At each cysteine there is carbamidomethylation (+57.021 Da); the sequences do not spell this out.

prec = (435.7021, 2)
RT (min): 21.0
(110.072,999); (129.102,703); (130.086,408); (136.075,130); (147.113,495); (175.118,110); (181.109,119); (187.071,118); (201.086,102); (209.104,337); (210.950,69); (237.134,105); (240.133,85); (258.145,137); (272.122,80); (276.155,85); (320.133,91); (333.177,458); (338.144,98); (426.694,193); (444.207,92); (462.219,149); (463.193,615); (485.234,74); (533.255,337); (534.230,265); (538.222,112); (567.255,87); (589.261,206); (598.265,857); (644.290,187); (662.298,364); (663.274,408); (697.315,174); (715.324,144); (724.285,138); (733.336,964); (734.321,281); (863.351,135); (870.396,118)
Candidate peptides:
  HAEAEGEK (confident, 99%)
Modifications: none
Monoisotopic mass: 869.3879 Da
Mass error: +2.0 ppm
Bond coverage: 7 of 7
Protein match: Interferon-induced protein with tetratricopeptide repeats 5 (IFIT5, Q13325)
Position in protein: 229-236
Taxon: Homo sapiens
Measured neutral mass: 869.390 Da
Order not shown by the fragments: none
Peaks accounted for: 147.113 [y1], 276.155 [y2], 333.177 [y3], 462.219 [y4], 533.255 [y5], 662.298 [y6], 733.336 [y7], 209.104 [b2], 338.144 [b3], 538.222 [b5], 724.285 [b7], 129.102 [y1-H2O], 130.086 [y1-NH3], 258.145 [y2-H2O], 444.207 [y4-H2O], 644.290 [y6-H2O], 715.324 [y7-H2O], 320.133 [b3-H2O], 181.109 [a2], 426.694 [parent-H2O 2+], 870.396 [parent], 187.071 [int EG], 201.086 [int AE], 272.122 [int AEA], 110.072 [imm H]

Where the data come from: The sample under study is from Homo sapiens. Fragmentation used: HCD.